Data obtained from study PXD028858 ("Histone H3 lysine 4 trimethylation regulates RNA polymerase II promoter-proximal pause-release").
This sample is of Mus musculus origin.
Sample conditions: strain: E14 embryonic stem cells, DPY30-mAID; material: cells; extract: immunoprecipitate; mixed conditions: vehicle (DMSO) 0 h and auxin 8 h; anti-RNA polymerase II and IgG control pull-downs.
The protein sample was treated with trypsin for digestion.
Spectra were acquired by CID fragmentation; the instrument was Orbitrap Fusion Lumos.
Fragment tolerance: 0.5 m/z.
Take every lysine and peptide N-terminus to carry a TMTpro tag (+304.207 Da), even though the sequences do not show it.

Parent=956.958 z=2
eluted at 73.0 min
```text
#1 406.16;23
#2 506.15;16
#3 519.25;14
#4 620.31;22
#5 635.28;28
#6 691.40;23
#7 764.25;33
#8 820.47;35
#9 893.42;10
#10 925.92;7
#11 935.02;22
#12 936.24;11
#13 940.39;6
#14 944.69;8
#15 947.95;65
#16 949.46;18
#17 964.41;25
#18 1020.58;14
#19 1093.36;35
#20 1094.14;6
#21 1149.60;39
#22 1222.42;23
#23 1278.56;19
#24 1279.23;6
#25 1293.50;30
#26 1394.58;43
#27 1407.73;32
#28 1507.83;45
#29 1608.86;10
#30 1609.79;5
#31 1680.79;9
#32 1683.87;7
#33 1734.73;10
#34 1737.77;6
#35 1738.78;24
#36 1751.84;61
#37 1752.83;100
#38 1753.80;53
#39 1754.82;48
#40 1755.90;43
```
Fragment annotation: y3 at 506.15, y4 at 635.28, y5 at 764.25, y6 at 893.42, y7 at 964.41, y8 at 1093.36, y9 at 1222.42, y10 at 1293.50, y11 at 1394.58, y12 at 1507.83, b1 at 406.16, b2 at 519.25, b3 at 620.31, b4 at 691.40, b5 at 820.47, b6 at 949.46, b7 at 1020.58, b8 at 1149.60, b9 at 1278.56, b10 at 1407.73, b12 at 1738.78, p-H2O^2 at 947.95
Sequence: TLTAEEAEEEW[Oxidation]ER
Confidence in the match: probable, 90%
Next best: none
Modified residues: oxidation on W11
Elemental formula: C75[13C]7H126N18[15N]2O32
Calculated mass: 1911.9023 Da
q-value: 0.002
Organism: Mus musculus
Neutral mass: 1911.901 Da